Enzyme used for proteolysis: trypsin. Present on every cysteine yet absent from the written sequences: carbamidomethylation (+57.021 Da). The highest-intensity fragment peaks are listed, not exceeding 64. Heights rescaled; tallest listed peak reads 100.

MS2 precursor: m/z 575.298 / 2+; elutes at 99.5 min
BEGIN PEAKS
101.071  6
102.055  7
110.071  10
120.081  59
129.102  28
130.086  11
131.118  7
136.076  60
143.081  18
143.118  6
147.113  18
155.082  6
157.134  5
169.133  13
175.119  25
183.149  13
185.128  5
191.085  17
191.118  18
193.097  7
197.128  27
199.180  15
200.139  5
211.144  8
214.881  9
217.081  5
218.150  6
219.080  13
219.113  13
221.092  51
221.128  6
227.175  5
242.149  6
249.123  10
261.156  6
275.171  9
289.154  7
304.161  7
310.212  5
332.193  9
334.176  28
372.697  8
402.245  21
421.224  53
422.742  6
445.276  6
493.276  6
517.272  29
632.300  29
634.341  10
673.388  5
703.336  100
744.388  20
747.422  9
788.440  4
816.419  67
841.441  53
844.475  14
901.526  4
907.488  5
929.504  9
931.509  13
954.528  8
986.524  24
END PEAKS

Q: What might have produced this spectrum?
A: {"YGLLADDNLR": "99%"}

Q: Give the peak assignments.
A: 175.119: y1 | 402.245: y3 | 517.272: y4 | 632.300: y5 | 703.336: y6 | 816.419: y7 | 929.504: y8 | 986.524: y9 | 221.092: b2 | 334.176: b3 | 193.097: a2 | 157.134: internal LA-CO | 185.128: internal LA | 199.180: internal LL-CO | 227.175: internal LL | 136.076: imm Y

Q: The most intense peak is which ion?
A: The peak at m/z 703.336 is y6: the last 6 residues (ADDNLR), charge 1+.